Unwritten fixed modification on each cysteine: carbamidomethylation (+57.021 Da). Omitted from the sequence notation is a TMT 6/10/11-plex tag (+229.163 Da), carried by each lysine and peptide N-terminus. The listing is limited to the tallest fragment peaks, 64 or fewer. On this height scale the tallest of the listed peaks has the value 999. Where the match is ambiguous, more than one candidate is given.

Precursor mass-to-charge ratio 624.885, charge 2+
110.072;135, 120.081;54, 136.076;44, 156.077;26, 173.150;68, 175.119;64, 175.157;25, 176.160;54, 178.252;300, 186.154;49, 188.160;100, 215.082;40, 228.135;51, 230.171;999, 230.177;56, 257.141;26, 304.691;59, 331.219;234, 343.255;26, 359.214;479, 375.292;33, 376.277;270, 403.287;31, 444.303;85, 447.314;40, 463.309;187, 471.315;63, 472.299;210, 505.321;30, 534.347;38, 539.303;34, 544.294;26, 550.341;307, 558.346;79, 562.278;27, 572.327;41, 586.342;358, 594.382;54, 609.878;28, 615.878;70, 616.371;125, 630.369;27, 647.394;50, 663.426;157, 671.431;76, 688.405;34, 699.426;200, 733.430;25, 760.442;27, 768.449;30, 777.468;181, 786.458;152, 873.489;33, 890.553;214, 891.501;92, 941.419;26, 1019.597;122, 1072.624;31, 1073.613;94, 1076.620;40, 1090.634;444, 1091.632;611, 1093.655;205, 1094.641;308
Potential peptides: {"ELNLSSK": "99%"}
PTMs: only the fixed ones | Chemical formula: C49[13C]8H99N11[15N]2O17 | Calculated monoisotopic mass: 1247.7491 Da | Organism: Desulfitobacterium hafniense | Order taken from the database: none
Annotation:
110.072;135 "unknown", 120.081;54 "unknown", 136.076;44 "unknown", 156.077;26 "unknown", 173.150;68 "unknown", 175.119;64 "unknown", 175.157;25 "unknown", 176.160;54 "unknown", 178.252;300 "unknown", 186.154;49 "unknown", 188.160;100 "unknown", 215.082;40 "unknown", 228.135;51 "int. LN", 230.171;999 "cleaved tag", 230.177;56 "unknown", 257.141;26 "unknown", 304.691;59 "unknown", 331.219;234 "a1", 343.255;26 "unknown", 359.214;479 "b1", 375.292;33 "unknown", 376.277;270 "y1", 403.287;31 "unknown", 444.303;85 "a2", 447.314;40 "unknown", 463.309;187 "y2", 471.315;63 "unknown", 472.299;210 "b2", 505.321;30 "unknown", 534.347;38 "unknown", 539.303;34 "unknown", 544.294;26 "unknown", 550.341;307 "y3", 558.346;79 "a3", 562.278;27 "unknown", 572.327;41 "unknown", 586.342;358 "b3", 594.382;54 "unknown", 609.878;28 "unknown", 615.878;70 "prec-H2O(2+)", 616.371;125 "prec-NH3(2+)", 630.369;27 "unknown", 647.394;50 "unknown", 663.426;157 "y4", 671.431;76 "a4", 688.405;34 "unknown", 699.426;200 "b4", 733.430;25 "unknown", 760.442;27 "y5-NH3", 768.449;30 "b5-H2O", 777.468;181 "y5", 786.458;152 "b5", 873.489;33 "b6", 890.553;214 "y6", 891.501;92 "unknown", 941.419;26 "unknown", 1019.597;122 "unknown", 1072.624;31 "unknown", 1073.613;94 "unknown", 1076.620;40 "unknown", 1090.634;444 "unknown", 1091.632;611 "unknown", 1093.655;205 "unknown", 1094.641;308 "unknown"

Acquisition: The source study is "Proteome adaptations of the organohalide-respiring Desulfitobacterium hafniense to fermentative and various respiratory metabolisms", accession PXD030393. Source organism: Desulfitobacterium hafniense DCB-2. Conditions of this sample: strain: DCB-2; material: cells; extract: OFF-Gel peptide fraction; fraction: 02. Proteins were digested with trypsin. Data were collected with HCD fragmentation on Orbitrap Fusion Lumos.